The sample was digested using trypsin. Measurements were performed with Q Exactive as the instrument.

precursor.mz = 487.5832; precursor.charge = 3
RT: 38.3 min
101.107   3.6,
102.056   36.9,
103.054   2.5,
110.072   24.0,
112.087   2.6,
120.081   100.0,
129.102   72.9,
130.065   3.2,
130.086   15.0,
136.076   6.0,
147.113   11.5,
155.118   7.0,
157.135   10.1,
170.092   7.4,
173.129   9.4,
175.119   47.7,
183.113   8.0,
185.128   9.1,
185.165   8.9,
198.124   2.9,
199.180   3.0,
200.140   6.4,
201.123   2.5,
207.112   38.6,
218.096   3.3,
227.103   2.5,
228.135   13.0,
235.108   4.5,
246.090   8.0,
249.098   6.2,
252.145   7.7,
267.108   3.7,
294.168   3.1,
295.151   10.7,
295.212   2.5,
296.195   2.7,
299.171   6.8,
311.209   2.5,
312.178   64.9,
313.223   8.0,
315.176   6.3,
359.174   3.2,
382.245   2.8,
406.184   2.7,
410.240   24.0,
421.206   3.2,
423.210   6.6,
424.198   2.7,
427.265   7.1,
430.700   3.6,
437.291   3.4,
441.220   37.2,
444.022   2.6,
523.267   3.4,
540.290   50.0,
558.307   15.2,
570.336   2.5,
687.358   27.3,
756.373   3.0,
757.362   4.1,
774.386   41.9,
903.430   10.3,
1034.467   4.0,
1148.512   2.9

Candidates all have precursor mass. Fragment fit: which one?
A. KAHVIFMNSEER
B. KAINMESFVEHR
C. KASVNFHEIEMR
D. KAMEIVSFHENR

B, namely KAINMESFVEHR. Ion types: b and y; matched: 2 for A, 13 for B, 2 for C and 2 for D.

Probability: 0.99
Peak annotations:
101.107	a1
102.056	imm. E
110.072	imm. H
112.087	imm. R-NH3
120.081	imm. F
157.135	int AI-CO
175.119	y1
183.113	b2-NH3
185.128	int AI
200.140	b2
207.112	int SF-CO
218.096	int NM-CO
228.135	int IN
235.108	int SF
246.090	int NM
249.098	int EH-H2O
267.108	int EH
294.168	y2-H2O
295.151	y2-NH3
295.212	b3-H2O
296.195	b3-NH3
299.171	int AIN
312.178	y2
313.223	b3
359.174	int INM
410.240	b4-NH3
421.206	y10^3
423.210	y3-H2O
424.198	y3-NH3
427.265	b4
441.220	y3
523.267	y4-NH3
540.290	y4
558.307	b5
687.358	b6
756.373	b7-H2O
757.362	b7-NH3
774.386	b7
903.430	y7
1034.467	y8
1148.512	y9